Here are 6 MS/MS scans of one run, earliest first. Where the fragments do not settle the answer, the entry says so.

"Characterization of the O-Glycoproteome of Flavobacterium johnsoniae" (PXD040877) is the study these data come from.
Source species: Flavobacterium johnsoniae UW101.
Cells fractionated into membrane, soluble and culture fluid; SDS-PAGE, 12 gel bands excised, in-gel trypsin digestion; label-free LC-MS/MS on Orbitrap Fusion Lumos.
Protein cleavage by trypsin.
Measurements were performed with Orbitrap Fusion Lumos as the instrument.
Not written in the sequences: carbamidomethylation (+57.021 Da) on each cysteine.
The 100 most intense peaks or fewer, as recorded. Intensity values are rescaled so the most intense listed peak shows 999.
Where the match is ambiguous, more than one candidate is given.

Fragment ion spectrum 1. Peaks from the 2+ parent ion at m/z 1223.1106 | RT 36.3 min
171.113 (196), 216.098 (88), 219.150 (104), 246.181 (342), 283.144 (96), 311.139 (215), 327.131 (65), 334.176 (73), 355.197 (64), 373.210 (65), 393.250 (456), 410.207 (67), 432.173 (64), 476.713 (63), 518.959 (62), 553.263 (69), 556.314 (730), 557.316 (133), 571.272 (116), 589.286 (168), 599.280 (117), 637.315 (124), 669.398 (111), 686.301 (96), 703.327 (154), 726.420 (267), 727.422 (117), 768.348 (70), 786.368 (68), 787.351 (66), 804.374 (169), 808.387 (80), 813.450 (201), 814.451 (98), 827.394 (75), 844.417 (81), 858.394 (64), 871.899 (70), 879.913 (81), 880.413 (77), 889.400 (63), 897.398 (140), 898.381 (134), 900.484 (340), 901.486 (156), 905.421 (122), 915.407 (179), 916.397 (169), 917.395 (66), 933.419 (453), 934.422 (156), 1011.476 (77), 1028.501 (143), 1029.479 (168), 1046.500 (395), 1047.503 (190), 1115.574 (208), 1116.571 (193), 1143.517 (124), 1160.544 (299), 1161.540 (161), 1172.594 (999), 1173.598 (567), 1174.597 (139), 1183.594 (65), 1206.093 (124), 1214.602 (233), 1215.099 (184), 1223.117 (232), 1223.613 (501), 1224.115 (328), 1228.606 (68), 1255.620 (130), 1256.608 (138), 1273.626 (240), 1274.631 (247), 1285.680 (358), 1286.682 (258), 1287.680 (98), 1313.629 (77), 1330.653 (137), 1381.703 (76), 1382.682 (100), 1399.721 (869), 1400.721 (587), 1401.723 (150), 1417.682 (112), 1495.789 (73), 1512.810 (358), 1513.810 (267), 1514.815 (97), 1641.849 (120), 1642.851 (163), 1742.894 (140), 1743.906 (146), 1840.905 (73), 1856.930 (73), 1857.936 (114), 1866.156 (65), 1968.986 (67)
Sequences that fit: {"(ac)-KTTSENTEINLGSQSSGIYFVK": "90%"}
Fragment assignments:
  246.181 y2
  393.250 y3
  556.314 y4
  669.398 y5
  726.420 y6
  813.450 y7
  900.484 y8
  1115.574 y10
  1172.594 y11
  1285.680 y12
  1399.721 y13
  1512.810 y14
  1641.849 y15
  1742.894 y16
  1856.930 y17
  171.113 b1
  373.210 b3
  589.286 b5
  703.327 b6
  804.374 b7
  933.419 b8
  1046.500 b9
  1160.544 b10
  1273.626 b11
  637.315 b11 2+
  1330.653 b12
  1417.682 b13
  1381.703 y13-H2O
  1495.789 y14-NH3
  355.197 b3-H2O
  571.272 b5-H2O
  686.301 b6-NH3
  786.368 b7-H2O
  787.351 b7-NH3
  915.407 b8-H2O
  916.397 b8-NH3
  1029.479 b9-NH3
  1143.517 b10-NH3
  1255.620 b11-H2O
  1256.608 b11-NH3
  1313.629 b12-NH3
  879.913 b17-H2O 2+
  905.421 a8
  1214.602 prec-NH3 2+
  1223.117 prec 2+
  216.098 internal-NT
  283.144 internal-YF-CO
  311.139 internal-YF
  334.176 internal-GIY
  410.207 internal-YFV
  432.173 internal-TSEN
  557.316 y4 isotope
  727.422 y6 isotope
  814.451 y7 isotope
  880.413 b17-H2O 2+ isotope
  901.486 y8 isotope
  917.395 b8-NH3 isotope
  934.422 b8 isotope
  1047.503 b9 isotope
  1116.571 y10 isotope
  1161.540 b10 isotope
  1173.598 y11 isotope
  1174.597 y11 2nd isotope
  1215.099 prec-NH3 2+ isotope
  1223.613 prec 2+ isotope
  1224.115 prec 2+ 2nd isotope
  1274.631 b11 isotope
  1286.682 y12 isotope
  1287.680 y12 2nd isotope
  1400.721 y13 isotope
  1401.723 y13 2nd isotope
  1513.810 y14 isotope
  1514.815 y14 2nd isotope
  1642.851 y15 isotope
  1743.906 y16 isotope
  1857.936 y17 isotope

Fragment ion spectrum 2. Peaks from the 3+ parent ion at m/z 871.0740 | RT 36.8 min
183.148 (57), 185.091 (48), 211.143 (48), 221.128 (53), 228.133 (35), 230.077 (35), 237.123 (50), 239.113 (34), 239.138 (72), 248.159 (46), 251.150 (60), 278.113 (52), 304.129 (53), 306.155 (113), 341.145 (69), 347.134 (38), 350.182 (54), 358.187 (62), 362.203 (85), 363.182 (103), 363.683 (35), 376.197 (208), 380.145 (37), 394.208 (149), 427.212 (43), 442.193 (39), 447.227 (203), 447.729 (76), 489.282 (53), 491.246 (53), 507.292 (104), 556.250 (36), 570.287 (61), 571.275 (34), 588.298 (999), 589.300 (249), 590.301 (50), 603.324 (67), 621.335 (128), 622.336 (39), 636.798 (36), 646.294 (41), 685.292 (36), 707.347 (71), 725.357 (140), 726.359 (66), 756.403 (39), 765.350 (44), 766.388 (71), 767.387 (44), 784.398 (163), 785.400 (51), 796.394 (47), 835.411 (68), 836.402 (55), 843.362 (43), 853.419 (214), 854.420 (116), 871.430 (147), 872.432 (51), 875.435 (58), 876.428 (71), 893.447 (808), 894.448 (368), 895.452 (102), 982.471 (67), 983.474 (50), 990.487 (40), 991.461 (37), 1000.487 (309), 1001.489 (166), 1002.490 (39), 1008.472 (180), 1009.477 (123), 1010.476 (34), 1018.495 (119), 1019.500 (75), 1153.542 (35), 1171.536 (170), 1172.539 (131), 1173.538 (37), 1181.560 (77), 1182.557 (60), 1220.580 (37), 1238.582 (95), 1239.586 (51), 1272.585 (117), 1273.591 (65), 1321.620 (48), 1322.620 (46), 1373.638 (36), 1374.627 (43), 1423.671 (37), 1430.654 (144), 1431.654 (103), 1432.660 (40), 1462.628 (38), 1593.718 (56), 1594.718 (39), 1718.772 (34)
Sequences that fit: {"(ac)-LTHLNYSFYGTTYDPAHPENTK": "90%"}
Fragment assignments:
  248.159 y2
  362.203 y3
  491.246 y4
  588.298 y5
  725.357 y6
  363.182 y6 2+
  796.394 y7
  893.447 y8
  447.227 y8 2+
  1008.472 y9
  1171.536 y10
  1272.585 y11
  636.798 y11 2+
  1373.638 y12
  1430.654 y13
  1593.718 y14
  394.208 b3
  507.292 b4
  621.335 b5
  784.398 b6
  1018.495 b8
  1181.560 b9
  1238.582 b10
  1718.772 b14
  237.123 y4-H2O 2+
  570.287 y5-H2O
  571.275 y5-NH3
  707.347 y6-H2O
  875.435 y8-H2O
  876.428 y8-NH3
  239.138 b2-H2O
  376.197 b3-H2O
  489.282 b4-H2O
  603.324 b5-H2O
  766.388 b6-H2O
  853.419 b7-H2O
  427.212 b7-H2O 2+
  1000.487 b8-H2O
  1220.580 b10-H2O
  1321.620 b11-H2O
  756.403 a6
  228.133 internal-LN
  239.113 internal-TH
  251.150 internal-HL
  278.113 internal-NY
  306.155 internal-PAH
  341.145 internal-PEN
  380.145 internal-TYD
  442.193 internal-PENT
  646.294 internal-PAHPEN
  363.683 y6 2+ isotope
  447.729 y8 2+ isotope
  589.300 y5 isotope
  590.301 y5 2nd isotope
  622.336 b5 isotope
  726.359 y6 isotope
  767.387 b6-H2O isotope
  785.400 b6 isotope
  854.420 b7-H2O isotope
  894.448 y8 isotope
  895.452 y8 2nd isotope
  1001.489 b8-H2O isotope
  1002.490 b8-H2O 2nd isotope
  1009.477 y9 isotope
  1010.476 y9 2nd isotope
  1019.500 b8 isotope
  1172.539 y10 isotope
  1173.538 y10 2nd isotope
  1182.557 b9 isotope
  1239.586 b10 isotope
  1273.591 y11 isotope
  1322.620 b11-H2O isotope
  1431.654 y13 isotope
  1432.660 y13 2nd isotope
  1594.718 y14 isotope

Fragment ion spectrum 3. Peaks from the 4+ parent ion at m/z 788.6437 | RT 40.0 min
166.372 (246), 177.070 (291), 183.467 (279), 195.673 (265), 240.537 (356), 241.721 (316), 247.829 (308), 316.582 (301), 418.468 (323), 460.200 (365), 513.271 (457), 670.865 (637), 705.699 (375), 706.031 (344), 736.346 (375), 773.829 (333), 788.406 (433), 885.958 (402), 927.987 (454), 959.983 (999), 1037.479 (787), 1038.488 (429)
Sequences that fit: {"TDKDYLVSDPVM(ox)ETVTTLTHEELDKVR picked at isotope +1": "55%"}
Fragment assignments:
  513.271 y8 2+
  670.865 y11 2+
  885.958 y15 2+
  460.200 b4
  736.346 b6
  1037.479 b9
  1038.488 b9 isotope

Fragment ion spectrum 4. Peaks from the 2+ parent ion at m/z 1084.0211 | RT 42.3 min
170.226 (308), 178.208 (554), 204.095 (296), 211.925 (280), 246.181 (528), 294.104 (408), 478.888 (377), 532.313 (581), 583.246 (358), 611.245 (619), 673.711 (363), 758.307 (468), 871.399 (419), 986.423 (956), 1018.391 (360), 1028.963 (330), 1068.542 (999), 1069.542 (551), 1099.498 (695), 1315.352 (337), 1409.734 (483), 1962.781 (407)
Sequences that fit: unassigned

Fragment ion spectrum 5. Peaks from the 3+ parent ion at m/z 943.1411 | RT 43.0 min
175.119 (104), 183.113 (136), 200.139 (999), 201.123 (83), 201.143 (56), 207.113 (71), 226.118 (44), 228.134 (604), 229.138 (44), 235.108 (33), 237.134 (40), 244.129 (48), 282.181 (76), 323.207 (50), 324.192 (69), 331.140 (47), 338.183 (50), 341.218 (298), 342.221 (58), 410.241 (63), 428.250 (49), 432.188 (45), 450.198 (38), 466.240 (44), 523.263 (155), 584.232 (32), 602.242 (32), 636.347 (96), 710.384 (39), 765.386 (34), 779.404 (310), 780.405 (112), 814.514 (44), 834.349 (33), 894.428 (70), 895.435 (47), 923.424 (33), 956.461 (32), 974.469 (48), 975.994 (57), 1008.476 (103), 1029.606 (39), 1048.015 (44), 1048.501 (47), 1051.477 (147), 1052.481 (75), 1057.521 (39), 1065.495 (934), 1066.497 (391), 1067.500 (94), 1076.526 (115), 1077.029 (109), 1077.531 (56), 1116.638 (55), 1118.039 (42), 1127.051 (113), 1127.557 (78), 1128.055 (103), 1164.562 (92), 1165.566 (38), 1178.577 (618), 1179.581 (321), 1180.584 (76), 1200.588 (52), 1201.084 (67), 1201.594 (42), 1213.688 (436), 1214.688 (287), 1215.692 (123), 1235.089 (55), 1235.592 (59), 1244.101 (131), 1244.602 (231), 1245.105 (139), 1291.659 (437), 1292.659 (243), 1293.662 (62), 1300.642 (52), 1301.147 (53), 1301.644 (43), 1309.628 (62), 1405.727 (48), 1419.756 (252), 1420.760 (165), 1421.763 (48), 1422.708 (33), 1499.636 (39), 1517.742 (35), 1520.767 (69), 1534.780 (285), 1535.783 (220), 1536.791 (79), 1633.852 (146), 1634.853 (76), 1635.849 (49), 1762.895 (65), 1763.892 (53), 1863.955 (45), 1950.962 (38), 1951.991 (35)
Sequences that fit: {"NLISFTGGSSTEVDKLIGNDE(me)LGQYR": "90%"}
Fragment assignments:
  175.119 y1
  338.183 y2
  466.240 y3
  523.263 y4
  636.347 y5
  779.404 y6
  894.428 y7
  1008.476 y8
  1065.495 y9
  1178.577 y10
  1291.659 y11
  1419.756 y12
  710.384 y12 2+
  1534.780 y13
  1633.852 y14
  1863.955 y16
  1950.962 y17
  975.994 y17 2+
  1048.015 y19 2+
  1076.526 y20 2+
  1127.051 y21 2+
  1200.588 y22 2+
  1244.101 y23 2+
  1300.642 y24 2+
  228.134 b2
  341.218 b3
  428.250 b4
  1517.742 y13-NH3
  1118.039 y21-H2O 2+
  1235.089 y23-H2O 2+
  323.207 b3-H2O
  324.192 b3-NH3
  410.241 b4-H2O
  1048.501 b11-NH3
  200.139 a2
  183.113 internal-IS-H2O
  201.123 internal-IS
  207.113 internal-SF-CO
  235.108 internal-SF
  244.129 internal-DK
  201.143 a2 isotope
  229.138 b2 isotope
  342.221 b3 isotope
  780.405 y6 isotope
  895.435 y7 isotope
  1066.497 y9 isotope
  1067.500 y9 2nd isotope
  1077.029 y20 2+ isotope
  1077.531 y20 2+ 2nd isotope
  1127.557 y21 2+ isotope
  1128.055 y21 2+ 2nd isotope
  1179.581 y10 isotope
  1180.584 y10 2nd isotope
  1201.084 y22 2+ isotope
  1201.594 y22 2+ 2nd isotope
  1235.592 y23-H2O 2+ isotope
  1244.602 y23 2+ isotope
  1245.105 y23 2+ 2nd isotope
  1292.659 y11 isotope
  1293.662 y11 2nd isotope
  1301.147 y24 2+ isotope
  1301.644 y24 2+ 2nd isotope
  1420.760 y12 isotope
  1421.763 y12 2nd isotope
  1535.783 y13 isotope
  1536.791 y13 2nd isotope
  1634.853 y14 isotope
  1635.849 y14 2nd isotope

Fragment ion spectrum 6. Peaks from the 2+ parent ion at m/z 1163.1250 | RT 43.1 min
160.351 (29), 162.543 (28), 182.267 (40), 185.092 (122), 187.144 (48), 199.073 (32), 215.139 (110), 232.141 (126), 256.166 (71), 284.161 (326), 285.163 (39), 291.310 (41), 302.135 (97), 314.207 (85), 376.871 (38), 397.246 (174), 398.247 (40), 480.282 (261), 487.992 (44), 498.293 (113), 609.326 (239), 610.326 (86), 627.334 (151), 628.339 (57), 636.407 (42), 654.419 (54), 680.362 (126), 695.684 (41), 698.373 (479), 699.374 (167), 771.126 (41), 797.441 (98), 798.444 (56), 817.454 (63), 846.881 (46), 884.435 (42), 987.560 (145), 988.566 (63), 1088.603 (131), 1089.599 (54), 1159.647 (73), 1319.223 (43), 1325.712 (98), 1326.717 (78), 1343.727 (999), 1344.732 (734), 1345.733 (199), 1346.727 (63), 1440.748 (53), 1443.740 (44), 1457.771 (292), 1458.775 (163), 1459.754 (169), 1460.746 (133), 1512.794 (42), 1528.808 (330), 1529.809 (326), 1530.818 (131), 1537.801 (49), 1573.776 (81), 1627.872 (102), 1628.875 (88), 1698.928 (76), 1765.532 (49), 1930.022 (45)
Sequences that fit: {"(+26)-TGVLTEAVANPSATGINTSALVGR": "90%"}
Fragment assignments:
  232.141 y2
  817.454 y8
  987.560 y10
  1088.603 y11
  1159.647 y12
  1343.727 y14
  1457.771 y15
  1528.808 y16
  1627.872 y17
  1698.928 y18
  185.092 b2
  284.161 b3
  397.246 b4
  498.293 b5
  627.334 b6
  698.373 b7
  797.441 b8
  1325.712 y14-H2O
  1440.748 y15-NH3
  480.282 b5-H2O
  609.326 b6-H2O
  680.362 b7-H2O
  256.166 a3
  187.144 internal-LT-CO
  215.139 internal-LT
  302.135 internal-TEA
  314.207 internal-VLT
  285.163 b3 isotope
  398.247 b4 isotope
  610.326 b6-H2O isotope
  628.339 b6 isotope
  699.374 b7 isotope
  798.444 b8 isotope
  988.566 y10 isotope
  1089.599 y11 isotope
  1326.717 y14-H2O isotope
  1344.732 y14 isotope
  1345.733 y14 2nd isotope
  1346.727 y14 3rd isotope
  1458.775 y15 isotope
  1529.809 y16 isotope
  1530.818 y16 2nd isotope
  1628.875 y17 isotope